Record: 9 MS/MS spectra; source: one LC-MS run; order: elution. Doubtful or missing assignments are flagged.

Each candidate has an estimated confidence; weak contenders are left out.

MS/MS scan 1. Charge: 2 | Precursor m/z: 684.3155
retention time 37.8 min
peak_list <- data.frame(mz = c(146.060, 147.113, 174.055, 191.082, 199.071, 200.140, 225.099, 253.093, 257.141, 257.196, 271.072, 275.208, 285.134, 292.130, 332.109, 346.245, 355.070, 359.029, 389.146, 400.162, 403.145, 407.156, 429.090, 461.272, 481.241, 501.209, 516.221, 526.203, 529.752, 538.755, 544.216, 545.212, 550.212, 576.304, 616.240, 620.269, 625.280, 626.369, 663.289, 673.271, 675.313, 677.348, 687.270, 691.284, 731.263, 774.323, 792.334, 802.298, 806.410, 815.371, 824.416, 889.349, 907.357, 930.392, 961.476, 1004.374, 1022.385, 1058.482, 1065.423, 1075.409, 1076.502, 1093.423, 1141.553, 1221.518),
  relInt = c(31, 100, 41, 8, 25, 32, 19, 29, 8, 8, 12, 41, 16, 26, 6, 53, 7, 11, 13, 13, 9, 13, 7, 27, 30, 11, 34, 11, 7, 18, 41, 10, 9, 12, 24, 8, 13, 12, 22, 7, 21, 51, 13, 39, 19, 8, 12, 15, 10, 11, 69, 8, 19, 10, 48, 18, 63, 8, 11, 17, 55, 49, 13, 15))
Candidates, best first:
  TW(kyn)DHFTDDAKK: 0.90
Peak annotations:
y_1 147.113
y_7 824.416
b_8 1022.385
y_9 1076.502
y_3 346.245
y_6 677.348
b_9 1093.423
y_8 961.476
y_2 275.208
b_4 544.216
b_5 691.284
a_4 516.221
int(AK) 200.140
y_8(2+) 481.241
int(DH) 253.093
y_4 461.272
b_2 292.130
a_5 663.289
prec-H2O(2+) 675.313
b_7 907.357
int(DH-CO) 225.099
y_9(2+) 538.755
b_8-H2O 1004.374
b_9-H2O 1075.409
int(HF) 285.134
b_10 1221.518
int(DHF) 400.162
b_3-H2O 389.146
y_10-NH3(2+) 625.280
b_3 407.156
y_5 576.304
b_6 792.334
int(DHFT) 501.209
b_4-H2O 526.203
a_9 1065.423
y_7-H2O 806.410
int(TDDA) 403.145
y_2-H2O 257.196
b_7-H2O 889.349
b_6-H2O 774.323
y_9-H2O 1058.482
int(HF-CO) 257.141
b_5-H2O 673.271
y_9-H2O(2+) 529.752
int(TDD) 332.109

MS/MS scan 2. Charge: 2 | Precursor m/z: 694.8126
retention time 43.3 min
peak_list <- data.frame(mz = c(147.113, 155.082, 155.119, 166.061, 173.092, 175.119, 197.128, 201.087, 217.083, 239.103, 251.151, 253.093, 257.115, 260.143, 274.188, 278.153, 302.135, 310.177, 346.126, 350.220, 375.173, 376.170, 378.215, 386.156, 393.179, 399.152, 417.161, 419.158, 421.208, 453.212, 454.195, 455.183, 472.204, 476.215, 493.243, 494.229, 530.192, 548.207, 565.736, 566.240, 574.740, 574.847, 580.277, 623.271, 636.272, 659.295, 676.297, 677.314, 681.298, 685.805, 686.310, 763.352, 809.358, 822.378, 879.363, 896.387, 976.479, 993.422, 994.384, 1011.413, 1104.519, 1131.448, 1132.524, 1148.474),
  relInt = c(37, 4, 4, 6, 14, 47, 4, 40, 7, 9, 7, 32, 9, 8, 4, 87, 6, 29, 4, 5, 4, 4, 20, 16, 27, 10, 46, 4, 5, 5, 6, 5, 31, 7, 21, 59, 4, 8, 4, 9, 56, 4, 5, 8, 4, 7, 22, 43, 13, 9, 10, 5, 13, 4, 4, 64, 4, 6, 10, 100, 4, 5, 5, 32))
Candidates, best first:
  (fo)-VIHDSQNNYDR: 0.85
  other: 0.15
Peak annotations:
y_8 1011.413
y_7 896.387
y_9(2+) 574.740
y_1 175.119
y_9 1148.474
b_4 493.243
b_3 378.215
y_6 809.358
y_5 681.298
prec-NH3(2+) 686.310
y_8-NH3 994.384
prec-H2O(2+) 685.805
a_3 350.220
b_5 580.277
y_3 453.212
y_9-NH3 1131.448
b_7 822.378
y_7-NH3 879.363
y_9-H2O(2+) 565.736

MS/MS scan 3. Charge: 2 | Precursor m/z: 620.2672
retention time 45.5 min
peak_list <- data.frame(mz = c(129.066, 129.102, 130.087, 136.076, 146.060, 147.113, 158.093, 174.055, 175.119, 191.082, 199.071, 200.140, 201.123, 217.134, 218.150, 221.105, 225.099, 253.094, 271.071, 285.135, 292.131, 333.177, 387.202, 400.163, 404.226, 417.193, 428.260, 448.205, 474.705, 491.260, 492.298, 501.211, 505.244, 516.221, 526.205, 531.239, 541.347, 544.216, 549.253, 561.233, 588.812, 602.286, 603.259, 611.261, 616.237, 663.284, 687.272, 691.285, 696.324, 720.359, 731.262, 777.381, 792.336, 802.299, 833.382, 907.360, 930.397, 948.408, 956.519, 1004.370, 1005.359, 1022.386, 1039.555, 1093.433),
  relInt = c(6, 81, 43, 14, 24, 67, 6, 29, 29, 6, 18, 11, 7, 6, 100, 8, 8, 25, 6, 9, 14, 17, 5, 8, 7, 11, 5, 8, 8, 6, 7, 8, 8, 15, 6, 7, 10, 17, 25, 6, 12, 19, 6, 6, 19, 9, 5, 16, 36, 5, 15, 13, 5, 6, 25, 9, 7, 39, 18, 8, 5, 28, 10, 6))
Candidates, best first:
  TW(kyn)DHFTDDAK: 0.90
Peak annotations:
y_2 218.150
y_1-H2O 129.102
y_1 147.113
y_1-NH3 130.087
y_8 948.408
y_6 696.324
b_8 1022.386
y_5 549.253
y_7 833.382
int(DH) 253.094
y_3 333.177
b_4 544.216
b_5 691.285
a_4 516.221
b_2 292.131
y_7(2+) 417.193
y_2-H2O 200.140
int(HF) 285.135
b_7 907.360
y_4 448.205
y_8(2+) 474.705
int(DHFT) 501.211
int(DH-CO) 225.099
int(DHF) 400.163
b_8-H2O 1004.370
y_2-NH3 201.123
y_5-H2O 531.239
y_8-H2O 930.397
y_9-NH3(2+) 561.233
b_9 1093.433
b_4-H2O 526.205
prec-H2O(2+) 611.261
b_6 792.336

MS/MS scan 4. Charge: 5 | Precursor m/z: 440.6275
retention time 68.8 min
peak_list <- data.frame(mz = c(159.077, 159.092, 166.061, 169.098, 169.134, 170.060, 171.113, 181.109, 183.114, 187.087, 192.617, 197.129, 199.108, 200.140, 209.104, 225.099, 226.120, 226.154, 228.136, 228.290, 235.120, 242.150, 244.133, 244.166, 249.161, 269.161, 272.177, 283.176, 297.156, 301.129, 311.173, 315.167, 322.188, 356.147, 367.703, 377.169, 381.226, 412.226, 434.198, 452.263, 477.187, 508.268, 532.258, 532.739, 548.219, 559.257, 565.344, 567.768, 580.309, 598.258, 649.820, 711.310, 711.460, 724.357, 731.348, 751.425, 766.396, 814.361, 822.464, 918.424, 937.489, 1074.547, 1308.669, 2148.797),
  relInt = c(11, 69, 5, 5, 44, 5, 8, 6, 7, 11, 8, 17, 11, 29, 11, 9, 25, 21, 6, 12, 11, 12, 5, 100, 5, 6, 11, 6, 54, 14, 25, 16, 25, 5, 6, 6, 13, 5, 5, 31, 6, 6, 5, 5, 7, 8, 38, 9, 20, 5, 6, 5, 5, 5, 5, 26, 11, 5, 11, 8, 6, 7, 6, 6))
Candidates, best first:
  (cam)-VSAPVNLYHSHDAWLAHPK: 0.75
  other: 0.25
Peak annotations:
y_2 244.166
immonium W 159.092
b_3-H2O 297.156
int(PV-CO) 169.134
y_5 565.344
y_4 452.263
int(NL-CO) 200.140
y_6 751.425
b_2-H2O 226.120
int(PVN) 311.173
int(LAH) 322.188
y_2-H2O 226.154
int(PV) 197.129
b_3 315.167
int(YH) 301.129
y_3 381.226
int(AH) 209.104
y_7 822.464
int(HP) 235.120
int(SA) 159.077
int(HS) 225.099
y_9 1074.547
y_5(2+) 283.176
int(NL) 228.136
int(AH-CO) 181.109
y_8 937.489
y_6-NH3(2+) 367.703
y_11(2+) 649.820
int(WLAH) 508.268
int(HSHD) 477.187
y_12(2+) 731.348
int(AP) 169.098
b_2 244.133
b_4 412.226

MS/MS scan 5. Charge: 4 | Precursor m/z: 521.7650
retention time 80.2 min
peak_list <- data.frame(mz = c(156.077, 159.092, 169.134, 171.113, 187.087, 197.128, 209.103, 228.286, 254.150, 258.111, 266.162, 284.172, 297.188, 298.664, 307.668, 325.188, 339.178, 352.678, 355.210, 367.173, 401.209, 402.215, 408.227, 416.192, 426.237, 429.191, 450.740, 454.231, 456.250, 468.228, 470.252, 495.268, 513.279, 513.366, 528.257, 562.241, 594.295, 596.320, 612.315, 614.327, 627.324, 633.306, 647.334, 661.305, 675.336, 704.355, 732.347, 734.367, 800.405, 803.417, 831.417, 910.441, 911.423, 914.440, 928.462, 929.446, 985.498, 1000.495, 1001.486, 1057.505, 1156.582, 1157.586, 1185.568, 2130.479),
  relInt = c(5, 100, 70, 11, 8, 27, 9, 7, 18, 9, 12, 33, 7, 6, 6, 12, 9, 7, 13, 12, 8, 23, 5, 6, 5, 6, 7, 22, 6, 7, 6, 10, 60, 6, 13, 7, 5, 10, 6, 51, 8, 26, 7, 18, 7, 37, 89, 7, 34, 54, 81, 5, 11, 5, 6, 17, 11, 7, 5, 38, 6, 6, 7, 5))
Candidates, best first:
  VAYH(cam)FGVPVGAEWTGTAHK: 0.55
  (cam)-VAYHFGVPVGAEWTGTAHK: 0.15
  other: 0.30
These differ only in where the modification sits.
Peak annotations (first sequence):
immonium W 159.092
b_6 732.347
b_7 831.417
int(VP-CO) 169.134
y_5 513.279
a_7 803.417
y_6 614.327
y_10 1057.505
a_6 704.355
y_7 800.405
y_2 284.172
int(VP) 197.128
int(PVGAE) 454.231
int(GVP) 254.150
y_8 929.446
y_3 355.210
b_4 528.257
y_2-H2O 266.162
int(PVGA) 325.188
int(GTAH) 367.173
b_2 171.113
y_6-H2O 596.320
y_5-H2O 495.268
int(AH) 209.103
int(GAE) 258.111
y_12(2+) 627.324
b_5 675.336
y_9 1000.495
int(YH(cam)FG) 562.241
a_5 647.334
y_11 isotope 1157.586
b_8 928.462
y_6(2+) 307.668
y_6-H2O(2+) 298.664
y_11 1156.582
y_4 456.250
int(AYH(cam)) 429.191

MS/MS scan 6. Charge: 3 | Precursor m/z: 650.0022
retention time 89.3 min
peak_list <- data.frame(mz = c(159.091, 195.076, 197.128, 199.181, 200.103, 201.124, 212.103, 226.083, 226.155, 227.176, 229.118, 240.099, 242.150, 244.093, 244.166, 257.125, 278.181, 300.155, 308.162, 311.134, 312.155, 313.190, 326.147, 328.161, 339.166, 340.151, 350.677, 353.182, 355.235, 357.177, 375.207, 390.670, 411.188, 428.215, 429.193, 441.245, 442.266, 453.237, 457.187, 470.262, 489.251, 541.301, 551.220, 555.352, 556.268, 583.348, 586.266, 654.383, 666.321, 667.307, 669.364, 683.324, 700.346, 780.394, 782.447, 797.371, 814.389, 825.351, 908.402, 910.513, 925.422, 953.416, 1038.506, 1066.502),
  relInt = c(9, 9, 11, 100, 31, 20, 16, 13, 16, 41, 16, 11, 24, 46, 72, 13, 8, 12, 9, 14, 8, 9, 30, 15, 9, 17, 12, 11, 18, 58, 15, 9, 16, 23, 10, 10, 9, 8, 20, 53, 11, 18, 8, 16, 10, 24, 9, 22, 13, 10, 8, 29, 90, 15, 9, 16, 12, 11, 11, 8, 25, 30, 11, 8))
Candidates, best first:
  ILQDIAQQLQ(-nh3)NPNNMPK: 0.65
  ILQDIAQQLQN(-nh3)PNNMPK: 0.10
  other: 0.25
These differ only in where the modification sits.
Peak annotations (first sequence):
a_2 199.181
y_6 700.346
y_2 244.166
int(LQD) 357.177
b_4 470.262
int(QD) 244.093
b_2 227.176
int(AQ) 200.103
int(NPN) 326.147
y_8 925.422
int(LQ) 242.150
b_5 583.348
int(QDIA) 428.215
b_6 654.383
int(PNNM) 457.187
int(DI-CO) 201.124
b_3 355.235
a_5 555.352
y_2-H2O 226.155
int(NP) 212.103
int(DI) 229.118
int(AQQ) 328.161
y_3 375.207
int(QQ) 257.125
int(Q(-nh3)N) 226.083
y_7 814.389
int(DIA) 300.155
y_6(2+) 350.677
y_8-NH3 908.402
y_4 489.251
int(QLQ(-nh3)) 353.182
y_9 1038.506
int(IAQQ) 441.245
int(IAQ) 313.190
y_5-NH3 586.266
a_4 442.266
int(LQ(-nh3)N) 339.166
b_7 782.447
b_4-NH3 453.237

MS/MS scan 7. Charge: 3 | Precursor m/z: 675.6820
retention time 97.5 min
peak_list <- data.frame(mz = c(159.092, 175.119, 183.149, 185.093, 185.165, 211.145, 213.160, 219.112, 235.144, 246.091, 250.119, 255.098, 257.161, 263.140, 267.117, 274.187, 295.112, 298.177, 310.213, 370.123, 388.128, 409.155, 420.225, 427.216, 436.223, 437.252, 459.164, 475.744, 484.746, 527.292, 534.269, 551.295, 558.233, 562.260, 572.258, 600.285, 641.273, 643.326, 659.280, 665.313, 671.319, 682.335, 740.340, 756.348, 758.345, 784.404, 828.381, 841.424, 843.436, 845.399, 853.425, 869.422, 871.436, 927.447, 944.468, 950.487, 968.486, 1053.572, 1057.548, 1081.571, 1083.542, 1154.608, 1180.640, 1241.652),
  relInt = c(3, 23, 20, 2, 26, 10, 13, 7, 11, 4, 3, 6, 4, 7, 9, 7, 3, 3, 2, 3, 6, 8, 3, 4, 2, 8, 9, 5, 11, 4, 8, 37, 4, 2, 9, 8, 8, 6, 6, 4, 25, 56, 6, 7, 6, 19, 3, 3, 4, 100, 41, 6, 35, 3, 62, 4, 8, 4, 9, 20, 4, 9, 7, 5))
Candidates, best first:
  IVSM(ox)H(ox)ALSPIVYMNYVR: 0.70
  other: 0.30
Peak annotations:
y_6 845.399
y_7 944.468
y_5 682.335
b_8-H2O 853.425
y_4 551.295
b_8 871.436
a_2 185.165
b_6 671.319
y_1 175.119
b_10 1081.571
int(PI-CO) 183.149
b_7 784.404
b_2 213.160
b_9(2+) 484.746
int(VY-CO) 235.144
int(PI) 211.145
int(SM(ox)H(ox)A) 459.164
y_9 1154.608
y_8 1057.548
int(YM-CO) 267.117
int(YMN) 409.155
y_3 437.252
b_5 600.285
y_4-NH3 534.269
b_9 968.486
b_11 1180.640
int(VY) 263.140
y_2 274.187
int(SM(ox)H(ox)) 388.128
a_6 643.326
b_9-H2O(2+) 475.744
y_5-NH3 665.313
y_2-NH3 257.161
a_8 843.436
a_10 1053.572
b_9-H2O 950.487
b_8-H2O(2+) 427.216
int(MN) 246.091
int(LSP) 298.177
y_6-NH3 828.381
int(YM) 295.112
y_3-NH3 420.225
y_7-NH3 927.447
int(SP) 185.093
int(PIV) 310.213
b_8(2+) 436.223

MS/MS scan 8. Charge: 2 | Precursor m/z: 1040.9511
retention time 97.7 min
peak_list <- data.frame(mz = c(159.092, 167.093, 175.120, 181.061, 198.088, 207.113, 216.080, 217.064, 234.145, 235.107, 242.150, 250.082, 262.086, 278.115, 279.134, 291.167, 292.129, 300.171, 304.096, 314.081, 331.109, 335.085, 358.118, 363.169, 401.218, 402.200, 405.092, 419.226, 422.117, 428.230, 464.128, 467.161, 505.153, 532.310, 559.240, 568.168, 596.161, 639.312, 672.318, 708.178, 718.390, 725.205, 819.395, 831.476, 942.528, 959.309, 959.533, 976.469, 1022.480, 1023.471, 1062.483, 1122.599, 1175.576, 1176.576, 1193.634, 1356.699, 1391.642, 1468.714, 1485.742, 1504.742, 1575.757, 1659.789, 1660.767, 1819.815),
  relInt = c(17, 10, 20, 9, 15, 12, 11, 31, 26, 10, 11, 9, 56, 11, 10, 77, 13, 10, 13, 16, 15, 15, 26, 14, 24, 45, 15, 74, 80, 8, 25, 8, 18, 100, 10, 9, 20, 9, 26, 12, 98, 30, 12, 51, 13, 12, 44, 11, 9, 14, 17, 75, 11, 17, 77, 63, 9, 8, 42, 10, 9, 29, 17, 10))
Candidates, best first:
  (carb)-MNC(cam)M(ox)EYAYQLWLQGSK: 0.55
  (carb)-M(ox)NC(cam)MEYAYQLWLQGSK: 0.25
  other: 0.20
These differ only in where the modification sits.
Peak annotations (first sequence):
y_5 532.310
y_6 718.390
int(NC(cam)M(ox)) 422.117
y_3 291.167
y_10 1193.634
y_9 1122.599
y_4 419.226
y_11 1356.699
y_7 831.476
y_4-NH3 402.200
y_8 959.533
y_12 1485.742
b_5 725.205
y_2 234.145
y_4-H2O 401.218
b_4 596.161
immonium W 159.092
int(AYQ) 363.169
int(YQ) 292.129
b_7 959.309
b_5-NH3 708.178
int(YA-CO) 207.113
int(QL) 242.150
int(LW) 300.171
int(YA) 235.107
a_4 568.168
int(QLW) 428.230
y_12-NH3 1468.714

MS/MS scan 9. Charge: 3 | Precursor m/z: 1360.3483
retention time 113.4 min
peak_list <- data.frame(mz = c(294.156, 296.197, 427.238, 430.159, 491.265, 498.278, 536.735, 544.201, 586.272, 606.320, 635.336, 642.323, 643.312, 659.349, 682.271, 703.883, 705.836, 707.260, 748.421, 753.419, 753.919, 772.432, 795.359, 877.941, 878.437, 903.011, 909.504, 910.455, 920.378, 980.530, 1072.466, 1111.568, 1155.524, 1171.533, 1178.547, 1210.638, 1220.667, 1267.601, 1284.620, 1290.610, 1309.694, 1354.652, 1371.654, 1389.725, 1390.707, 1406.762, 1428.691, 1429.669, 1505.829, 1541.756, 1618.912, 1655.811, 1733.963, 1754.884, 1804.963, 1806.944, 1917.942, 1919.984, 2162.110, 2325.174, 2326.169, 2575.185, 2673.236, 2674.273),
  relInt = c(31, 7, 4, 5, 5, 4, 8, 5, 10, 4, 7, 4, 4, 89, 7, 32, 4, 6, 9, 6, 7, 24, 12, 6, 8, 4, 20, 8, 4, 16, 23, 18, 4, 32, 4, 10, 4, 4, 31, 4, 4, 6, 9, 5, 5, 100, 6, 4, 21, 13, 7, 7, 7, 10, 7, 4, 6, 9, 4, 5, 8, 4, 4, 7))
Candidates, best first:
  H(cam)VC(cam)NNLNYVISGINVYNQDADIVPVVMAHLPAGTSAR: 0.70
  other: 0.30
Peak annotations:
y_14 1406.762
y_7 659.349
y_14(2+) 703.883
b_9 1171.533
b_10 1284.620
b_2 294.156
y_8 772.432
b_8 1072.466
y_15 1505.829
y_11 1111.568
y_10 980.530
b_13 1541.756
b_6 795.359
b_15 1754.884
b_9(2+) 586.272
y_12 1210.638
b_11 1371.654
b_8(2+) 536.735
y_22 isotope 2326.169
b_15(2+) isotope 878.437
int(VPV) 296.197
y_16 1618.912
int(PVVMAH) 635.336
y_18 1804.963
b_5 682.271
y_15(2+) isotope 753.919
b_14 1655.811
b_15(2+) 877.941
y_15(2+) 753.419
b_16 1917.942
y_5 491.265
y_14-NH3 1389.725
int(QDAD) 430.159
y_22 2325.174
y_21 2162.110
int(PVVMA) 498.278
b_12-H2O(2+) 705.836
b_10-NH3 1267.601
y_7-NH3 642.323
y_13 1309.694
int(PVVM) 427.238

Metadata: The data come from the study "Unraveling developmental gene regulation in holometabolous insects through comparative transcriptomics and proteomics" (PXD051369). Species of origin: Bombyx mori. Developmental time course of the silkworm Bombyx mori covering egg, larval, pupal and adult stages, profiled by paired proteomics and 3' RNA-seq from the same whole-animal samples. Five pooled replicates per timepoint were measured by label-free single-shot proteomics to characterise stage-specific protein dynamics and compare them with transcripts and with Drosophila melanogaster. Sample conditions: material: whole animal; time: egg, freshly laid (white); stage: egg. The sample was digested using trypsin. Setup: Orbitrap Exploris 480, HCD.